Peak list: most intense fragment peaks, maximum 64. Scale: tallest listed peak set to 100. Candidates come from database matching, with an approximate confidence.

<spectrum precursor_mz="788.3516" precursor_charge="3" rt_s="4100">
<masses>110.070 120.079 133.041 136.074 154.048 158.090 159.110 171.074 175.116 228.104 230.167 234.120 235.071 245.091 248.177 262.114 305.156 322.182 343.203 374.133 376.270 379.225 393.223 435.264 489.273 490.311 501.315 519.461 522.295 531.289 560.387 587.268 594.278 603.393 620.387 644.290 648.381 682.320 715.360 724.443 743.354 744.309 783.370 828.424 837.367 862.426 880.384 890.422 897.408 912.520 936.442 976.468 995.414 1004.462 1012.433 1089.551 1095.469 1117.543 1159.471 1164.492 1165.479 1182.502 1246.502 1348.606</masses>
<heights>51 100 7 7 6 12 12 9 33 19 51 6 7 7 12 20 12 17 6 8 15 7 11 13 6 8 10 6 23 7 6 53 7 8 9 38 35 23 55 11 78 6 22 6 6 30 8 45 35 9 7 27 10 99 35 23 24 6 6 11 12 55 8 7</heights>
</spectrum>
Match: SVREDGVFNISM(ox)DNTC(cam)SLFR (0.99)
Mods: oxidation on M12 and carbamidomethylation on C16; Theoretical neutral mass: 2362.0682 Da; Intensity explained: 72%; Bonds covered: 16 of 19; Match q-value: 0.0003; From protein: GMP synthase [glutamine-hydrolyzing] (Gmps, Q3THK7); Precursor neutral mass: 2362.033 Da; Order not shown by the fragments: S1-R3, E4-D5
Ions assigned: 120.079 (immonium F), 1004.462 (b9), 743.354 (b7), 1182.502 (y10-CH4SO), 715.360 (a7), 587.268 (b5), 890.422 (b8), 644.290 (b6), 897.408 (y7), 1012.433 (y8), 175.116 (y1), 862.426 (a8), 976.468 (a9), 1095.469 (y9-CH4SO), 1089.551 (a10), 522.295 (y4), 682.320 (y5), 783.370 (y6), 262.114 (internal-FN), 322.182 (y2), 435.264 (y3), 305.156 (y2-NH3), 159.110 (a2), 158.090 (y1-NH3), 995.414 (y8-NH3), 880.384 (y7-NH3), 1246.502 (y10), 594.278 (b11-NH3 2+), 133.041 (immonium C(cam)), 235.071 (internal-SM(ox)), 343.203 (b3), 1159.471 (y9), 1117.543 (b10), 234.120 (internal-FN-CO)

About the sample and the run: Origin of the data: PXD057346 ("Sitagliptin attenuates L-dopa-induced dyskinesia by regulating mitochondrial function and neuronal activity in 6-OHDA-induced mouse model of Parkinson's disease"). This one is from Mus musculus. Recorded for this sample: run type: fraction series; material: striatum; mixed conditions: vehicle + L-dopa and sitagliptin + L-dopa; fraction: fraction 09. Cleaved with trypsin. Mass spectrometer: Orbitrap Exploris 240. Fragmentation method: HCD.